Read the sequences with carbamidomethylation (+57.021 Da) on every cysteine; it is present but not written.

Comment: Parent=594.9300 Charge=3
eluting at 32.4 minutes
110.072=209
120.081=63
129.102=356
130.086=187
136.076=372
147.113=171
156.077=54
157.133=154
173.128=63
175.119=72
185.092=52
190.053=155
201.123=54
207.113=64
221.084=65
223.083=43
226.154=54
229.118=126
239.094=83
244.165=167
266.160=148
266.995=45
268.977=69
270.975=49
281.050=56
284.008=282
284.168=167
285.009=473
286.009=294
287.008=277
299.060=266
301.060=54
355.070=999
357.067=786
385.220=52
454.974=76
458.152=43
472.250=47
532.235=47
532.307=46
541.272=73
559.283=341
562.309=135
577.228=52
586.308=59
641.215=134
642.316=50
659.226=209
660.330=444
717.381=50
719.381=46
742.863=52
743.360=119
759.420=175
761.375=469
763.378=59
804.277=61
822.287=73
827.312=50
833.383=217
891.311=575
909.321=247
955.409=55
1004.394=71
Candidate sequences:
#1 (+42.01)-M(+15.99)MHGGSYSLTTSSTHK (leaning, 70%)
#2 (+42.01)-MM(+15.99)HGGSYSLTTSSTHK (doubtful, 25%)
Localization is not certain.
Protein's organism: Homo sapiens; Measured neutral mass: 1781.768 Da
Peak assignments, taking the likeliest candidate:
- 110.072: H immonium
- 129.102: y1-H2O
- 130.086: y1-NH3
- 136.076: Y immonium
- 147.113: y1
- 173.128: int SL-CO
- 190.053: b1
- 201.123: int SL
- 266.160: y2-H2O
- 284.168: y2
- 385.220: y3
- 458.152: b3
- 472.250: y4
- 541.272: y5-H2O
- 559.283: y5
- 641.215: b6-H2O
- 642.316: y6-H2O
- 659.226: b6
- 660.330: y6
- 743.360: y7-H2O
- 761.375: y7
- 804.277: b7-H2O
- 822.287: b7
- 891.311: b8-H2O
- 909.321: b8
- 1004.394: b9-H2O

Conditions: Sample organism: Homo sapiens. Proteins were digested with trypsin. The data were collected using HCD fragmentation.